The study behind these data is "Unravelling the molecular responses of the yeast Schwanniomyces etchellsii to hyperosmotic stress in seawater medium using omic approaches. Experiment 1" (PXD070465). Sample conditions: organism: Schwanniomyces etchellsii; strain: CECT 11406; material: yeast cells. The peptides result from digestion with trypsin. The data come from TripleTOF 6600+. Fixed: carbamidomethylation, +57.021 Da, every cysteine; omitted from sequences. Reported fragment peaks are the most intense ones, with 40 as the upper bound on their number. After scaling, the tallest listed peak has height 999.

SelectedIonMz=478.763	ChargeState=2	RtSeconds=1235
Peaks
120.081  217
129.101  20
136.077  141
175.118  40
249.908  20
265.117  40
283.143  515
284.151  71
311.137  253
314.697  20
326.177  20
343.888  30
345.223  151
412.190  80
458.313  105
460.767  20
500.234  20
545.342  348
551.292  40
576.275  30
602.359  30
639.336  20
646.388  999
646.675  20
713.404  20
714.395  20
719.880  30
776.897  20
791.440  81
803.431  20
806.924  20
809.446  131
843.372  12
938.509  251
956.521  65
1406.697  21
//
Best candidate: FYTSLGLR [99%]
Intensity explained: 81%
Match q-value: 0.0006
Neutral mass: 955.511 Da
Assigned peaks:
  120.08 immonium F
  136.08 immonium Y
  175.12 y1
  265.12 int(YT)
  283.14 a2
  311.14 b2
  314.70 y6-H2O++
  345.22 y3
  412.19 b3
  458.31 y4
  545.34 y5
  646.39 y6
  791.44 y7-H2O
  809.45 y7
  956.52 prec